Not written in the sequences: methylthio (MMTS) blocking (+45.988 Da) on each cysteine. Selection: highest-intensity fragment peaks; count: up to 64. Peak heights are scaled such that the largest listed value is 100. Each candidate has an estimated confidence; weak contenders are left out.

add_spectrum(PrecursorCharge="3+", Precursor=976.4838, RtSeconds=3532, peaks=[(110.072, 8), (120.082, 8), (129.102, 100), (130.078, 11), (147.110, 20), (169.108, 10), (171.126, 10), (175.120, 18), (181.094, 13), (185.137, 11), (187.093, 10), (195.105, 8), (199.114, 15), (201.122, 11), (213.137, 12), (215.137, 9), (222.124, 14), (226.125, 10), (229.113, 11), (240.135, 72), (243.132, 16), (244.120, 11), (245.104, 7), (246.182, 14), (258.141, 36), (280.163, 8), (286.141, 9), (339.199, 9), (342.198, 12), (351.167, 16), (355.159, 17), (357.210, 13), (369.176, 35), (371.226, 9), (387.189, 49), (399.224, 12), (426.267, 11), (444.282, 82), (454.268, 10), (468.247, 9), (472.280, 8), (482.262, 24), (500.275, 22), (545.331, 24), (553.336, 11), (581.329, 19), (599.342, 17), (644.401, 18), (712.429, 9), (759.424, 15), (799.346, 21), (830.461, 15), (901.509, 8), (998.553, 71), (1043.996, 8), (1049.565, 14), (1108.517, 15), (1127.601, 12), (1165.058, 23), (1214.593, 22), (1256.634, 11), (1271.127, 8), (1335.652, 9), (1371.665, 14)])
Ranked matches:
1. EKEIVIEEAGESNKDEEPAADVTPTVK | firm, 99%
Mods: none
Molecular formula: C124H203N31O50
Backbone bonds with an ion: 17 of 26
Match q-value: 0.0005
Protein: Plasma membrane polypeptide (LOC102600937, M1ASR2)
Taxon: Solanum tuberosum
Residues the ladder does not order: E1-K2, E8-K14, P24-T25, V26-K27
Marked peaks: 129.102 -> y1-18, 201.122 -> VT internal, 240.135 -> b2-18, 246.182 -> y2, 258.141 -> b2, 286.141 -> ADV internal, 355.159 -> PAAD internal, 369.176 -> b3-18, 387.189 -> b3, 399.224 -> VTPT internal, 426.267 -> y4-18, 444.282 -> y4, 472.280 -> a4, 482.262 -> b4-18, 500.275 -> b4, 545.331 -> y5, 581.329 -> b5-18, 599.342 -> b5, 644.401 -> y6, 712.429 -> b6, 759.424 -> y7, 830.461 -> y8, 901.509 -> y9, 998.553 -> y10, 1043.996 -> y20(2+), 1108.517 -> y21(2+), 1127.601 -> y11, 1165.058 -> y22(2+), 1214.593 -> y23(2+), 1256.634 -> y12, 1271.127 -> y24(2+), 1335.652 -> y25(2+), 1371.665 -> y13

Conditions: Taxonomy: Solanum tuberosum. The sample: material: tuber tissue. Proteins were cut into peptides with trypsin. The instrument was Q Exactive.